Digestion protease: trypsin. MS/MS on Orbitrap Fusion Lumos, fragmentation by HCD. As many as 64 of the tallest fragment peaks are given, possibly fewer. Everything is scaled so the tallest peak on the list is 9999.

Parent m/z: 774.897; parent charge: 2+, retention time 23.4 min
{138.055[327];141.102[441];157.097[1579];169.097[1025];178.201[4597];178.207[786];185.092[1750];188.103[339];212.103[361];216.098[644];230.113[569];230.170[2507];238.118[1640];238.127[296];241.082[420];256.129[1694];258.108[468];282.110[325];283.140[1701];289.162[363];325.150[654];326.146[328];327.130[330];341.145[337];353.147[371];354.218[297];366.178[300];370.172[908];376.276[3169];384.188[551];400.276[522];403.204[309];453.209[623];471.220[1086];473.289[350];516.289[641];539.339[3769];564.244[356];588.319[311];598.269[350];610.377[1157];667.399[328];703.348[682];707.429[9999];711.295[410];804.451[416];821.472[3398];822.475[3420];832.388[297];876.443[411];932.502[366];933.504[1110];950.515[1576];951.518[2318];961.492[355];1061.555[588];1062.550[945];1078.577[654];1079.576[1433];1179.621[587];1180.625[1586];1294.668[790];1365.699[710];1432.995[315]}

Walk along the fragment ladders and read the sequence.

Precursor record: m/z 774.897 | charge 2+ | neutral mass 1547.779 Da.

The y-ion series, read from the C-terminus, with a start of 19.018 (water plus a proton):
y1 376.276: +357.258 = K(+229.16)
y2 539.339: +163.063 = Y
y3 610.377: +71.038 = A
y4 707.429: +97.052 = P
y5 821.472: +114.043 = N
y6 950.515: +129.043 = E
y7 1078.577: +128.062 = Q
y8 1179.621: +101.044 = T
Gap from the last y ion to MH+: 369.17 = an unresolved gap

We read the b series from the N-terminus, starting from a proton (1.007):
b2 185.092: +184.085 = a gap that could be P + S
b3 256.129: +71.037 = A
b4 370.172: +114.043 = N
b5 471.220: +101.048 = T

From these steps alone: [184.085 Da]ANTQENPAYK(+229.16).

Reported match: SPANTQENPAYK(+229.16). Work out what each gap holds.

SP accounts for the 184.085 gap (calc. 184.085).
Whole peptide: calculated 1547.778 Da, measured 1547.779.

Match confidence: 99%
Ion assignments: 707.43 is y4+; 539.34 is y2+; 822.48 is y5+ iso1; 821.47 is y5+; 376.28 is y1+; 230.17 is cleaved tag; 185.09 is b2+; 283.14 is int. PAN; 256.13 is b3+; 238.12 is b3-H2O+; 157.10 is a2+; 950.52 is y6+; 610.38 is y3+; 471.22 is b5+; 169.10 is int. PA; 370.17 is b4+; 1078.58 is y7+; 216.10 is int. NT; 453.21 is b5-H2O+; 1061.56 is y7-NH3+; 1179.62 is y8+; 230.11 is int. TQ; 384.19 is int. PANT; 258.11 is int. QE; 141.10 is int. PA-CO; 804.45 is y5-NH3+; 711.30 is b7-NH3+; 353.15 is b4-NH3+; 932.50 is y6-H2O+; 212.10 is int. NP; 188.10 is int. NT-CO; 341.15 is int. ENP